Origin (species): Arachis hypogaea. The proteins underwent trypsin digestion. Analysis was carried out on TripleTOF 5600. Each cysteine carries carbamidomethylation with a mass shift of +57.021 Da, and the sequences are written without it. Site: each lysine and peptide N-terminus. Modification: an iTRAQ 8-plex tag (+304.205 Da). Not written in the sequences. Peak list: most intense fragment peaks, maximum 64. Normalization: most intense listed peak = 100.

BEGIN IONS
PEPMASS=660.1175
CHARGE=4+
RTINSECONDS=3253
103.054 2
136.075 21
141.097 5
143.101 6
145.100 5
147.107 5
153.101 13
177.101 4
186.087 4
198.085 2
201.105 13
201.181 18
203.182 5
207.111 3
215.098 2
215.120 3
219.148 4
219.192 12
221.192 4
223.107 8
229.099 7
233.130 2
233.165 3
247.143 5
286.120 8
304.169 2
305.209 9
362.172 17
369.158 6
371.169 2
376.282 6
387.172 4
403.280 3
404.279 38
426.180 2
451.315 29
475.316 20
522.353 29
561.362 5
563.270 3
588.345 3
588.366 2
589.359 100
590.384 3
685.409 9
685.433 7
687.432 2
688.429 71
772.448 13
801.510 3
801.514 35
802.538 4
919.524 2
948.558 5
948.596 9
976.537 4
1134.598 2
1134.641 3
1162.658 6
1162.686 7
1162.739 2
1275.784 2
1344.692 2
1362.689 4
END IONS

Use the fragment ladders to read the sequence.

In neutral form, the 4+ precursor at m/z 660.1175 has a mass of 2636.441 Da.

y ions read from the C-terminal end; the starting point is water plus a proton (19.018):
y1 451.315: +432.297 = K(+304.21)
y2 522.353: +71.038 = A
y3 685.409: +163.056 = Y
y4 772.448: +87.039 = S
y5 919.524: +147.076 = F
y6 976.537: +57.013 = G
y8 1134.598: +158.061 = a mass that would fit A + S, or G + T
y10 1362.689: +228.091 = a mass that would fit M + P, or N + N
Mass difference, last y ion to MH+: 1274.76 = unidentified residues

From a start of one proton (1.007), the b ions read from the N-terminal end:
b1 404.279: +403.272 = V with the terminal +304.21
b2 475.316: +71.037 = A
b3 589.359: +114.043 = N
b4 688.429: +99.070 = V
b5 801.514: +113.085 = L/I
b6 948.596: +147.082 = F
b8 1162.686: +214.090 = a mass that would fit D + V
b9 1275.784: +113.098 = L/I

From these steps alone: VANVLF(214.090 Da)L(228.091 Da)(158.061 Da)GFSYAK. L = Leu or Ile.

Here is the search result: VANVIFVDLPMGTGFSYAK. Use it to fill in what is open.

The gap of 214.090 is VD, calculated 214.095.
The gap of 228.091 is PM, calculated 228.093.
The gap of 158.061 is GT, calculated 158.069.
The whole peptide comes to 2636.450 Da, against 2636.441 measured.

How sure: 0.99
Fragment annotation: y1 +K 451.315, y2 +A 522.353, y3 +Y 685.409, y4 +S 772.448, y5 +F 919.524, y6 +G 976.537, y8 +GT 1134.598, y10 +PM 1362.689, b1 +V 404.279, b2 +A 475.316, b3 +N 589.359, b4 +V 688.429, b5 +I 801.514, b6 +F 948.596, b8 +VD 1162.686, b9 +L 1275.784, y10-18 1344.692, a1 376.282, a3 561.362, int. AN 186.087, int. PM-28 201.105, int. FV-28 219.148, int. PM 229.099, int. FV 247.143, int. PMG 286.120, int. FVD 362.172, imm Y 136.075, intact tag 305.209